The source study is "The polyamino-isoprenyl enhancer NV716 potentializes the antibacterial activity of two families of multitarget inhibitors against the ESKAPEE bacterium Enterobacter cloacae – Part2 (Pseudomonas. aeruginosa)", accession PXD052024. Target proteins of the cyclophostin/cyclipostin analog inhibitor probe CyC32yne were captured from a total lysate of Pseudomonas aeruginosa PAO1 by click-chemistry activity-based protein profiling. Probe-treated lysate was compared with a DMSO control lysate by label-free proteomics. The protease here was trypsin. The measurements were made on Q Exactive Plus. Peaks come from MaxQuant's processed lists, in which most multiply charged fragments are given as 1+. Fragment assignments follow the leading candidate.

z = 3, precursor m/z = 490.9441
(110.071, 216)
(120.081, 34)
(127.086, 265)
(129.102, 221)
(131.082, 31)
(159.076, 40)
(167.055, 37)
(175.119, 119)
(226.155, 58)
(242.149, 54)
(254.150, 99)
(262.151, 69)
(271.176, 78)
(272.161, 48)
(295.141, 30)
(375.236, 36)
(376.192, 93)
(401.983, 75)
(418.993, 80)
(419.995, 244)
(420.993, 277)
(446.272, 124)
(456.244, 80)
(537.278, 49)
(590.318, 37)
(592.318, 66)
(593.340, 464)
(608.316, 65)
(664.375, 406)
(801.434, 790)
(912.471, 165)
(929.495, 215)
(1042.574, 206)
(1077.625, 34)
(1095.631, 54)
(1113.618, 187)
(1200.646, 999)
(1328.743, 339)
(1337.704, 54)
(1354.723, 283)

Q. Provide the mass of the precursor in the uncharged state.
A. A neutral mass of 1469.810 Da follows from (m/z − 1.00728) × 3.

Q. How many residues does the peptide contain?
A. 13 residues long.

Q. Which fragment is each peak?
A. y1+ = 175.119, y2+ = 262.151, y3+ = 375.236, y4+ = 446.272, y5+ = 593.340, y6+ = 664.375, y7+ = 801.434, y8+ = 929.495, y9+ = 1042.574, y10+ = 1113.618, y11+ = 1200.646, b2+ = 271.176, y8-NH3+ = 912.471, y8-H2O++ = 456.244, y11-NH3++ = 592.318, y12-NH3+ = 1354.723, b2-NH3+ = 254.150, b2-H2O++ = 127.086, internal SA-CO = 131.082, internal SA = 159.076, internal LQ = 242.149, internal SAL = 272.161, imm. H = 110.071, imm. F = 120.081

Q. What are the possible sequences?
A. {"VK[Carbamyl]SALQHAFALSR": "90%"}